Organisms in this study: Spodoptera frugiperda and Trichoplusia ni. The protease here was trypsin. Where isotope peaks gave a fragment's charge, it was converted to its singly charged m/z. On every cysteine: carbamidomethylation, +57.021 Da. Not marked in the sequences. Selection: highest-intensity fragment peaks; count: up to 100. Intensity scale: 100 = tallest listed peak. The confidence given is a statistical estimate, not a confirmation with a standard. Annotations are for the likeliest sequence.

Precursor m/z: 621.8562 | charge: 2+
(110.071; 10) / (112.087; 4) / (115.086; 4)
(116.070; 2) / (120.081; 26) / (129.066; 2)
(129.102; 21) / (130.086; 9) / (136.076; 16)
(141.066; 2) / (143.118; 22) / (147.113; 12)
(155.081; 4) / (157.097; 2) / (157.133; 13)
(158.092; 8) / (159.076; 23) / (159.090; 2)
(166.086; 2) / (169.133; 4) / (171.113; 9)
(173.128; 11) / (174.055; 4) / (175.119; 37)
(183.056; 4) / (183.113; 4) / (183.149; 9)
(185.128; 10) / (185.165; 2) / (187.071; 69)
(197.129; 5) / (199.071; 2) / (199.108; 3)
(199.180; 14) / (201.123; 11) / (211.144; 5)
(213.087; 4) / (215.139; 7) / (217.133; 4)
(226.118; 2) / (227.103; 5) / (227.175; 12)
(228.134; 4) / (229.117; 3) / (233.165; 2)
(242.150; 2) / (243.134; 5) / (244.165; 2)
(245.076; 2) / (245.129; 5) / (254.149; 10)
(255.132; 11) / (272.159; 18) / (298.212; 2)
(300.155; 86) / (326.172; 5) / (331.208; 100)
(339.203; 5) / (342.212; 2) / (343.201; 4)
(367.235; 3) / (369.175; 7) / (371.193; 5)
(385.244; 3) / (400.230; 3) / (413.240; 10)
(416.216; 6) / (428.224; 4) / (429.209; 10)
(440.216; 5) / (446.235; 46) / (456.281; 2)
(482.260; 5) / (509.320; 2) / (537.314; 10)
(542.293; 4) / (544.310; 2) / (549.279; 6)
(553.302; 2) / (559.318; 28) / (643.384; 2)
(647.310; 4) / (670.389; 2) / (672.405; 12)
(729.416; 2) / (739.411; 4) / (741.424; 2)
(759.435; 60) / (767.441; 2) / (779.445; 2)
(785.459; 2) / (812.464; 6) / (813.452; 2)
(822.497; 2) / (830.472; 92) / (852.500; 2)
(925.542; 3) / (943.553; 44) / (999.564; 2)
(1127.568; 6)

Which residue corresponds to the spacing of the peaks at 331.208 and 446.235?
The residue matching the gap of 115.027 is aspartate (D), residue mass 115.027.

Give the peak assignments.
112.09: imm R-NH3, 129.10: int(GV-CO), 157.10: int(GV), 157.13: int(AL-CO), 158.09: y1-NH3, 159.08: a2, 173.13: int(SL-CO), 175.12: y1, 183.11: int(SL-H2O), 185.13: int(AL), 187.07: b2, 199.18: int(LL-CO), 201.12: int(SL), 227.18: int(LL), 229.12: int(LD), 272.16: a3, 298.21: int(ALL), 300.16: b3, 331.21: y3, 385.24: a4, 413.24: b4, 428.22: y4-H2O, 429.21: y4-NH3, 446.24: y4, 542.29: y5-NH3, 553.30: b6-H2O, 559.32: y5, 672.41: y6, 741.42: y7-H2O, 759.44: y7, 812.46: y8-H2O, 813.45: y8-NH3, 830.47: y8, 925.54: y9-H2O, 943.55: y9

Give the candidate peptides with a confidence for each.
DALLASLLDGVR - almost certain, 99%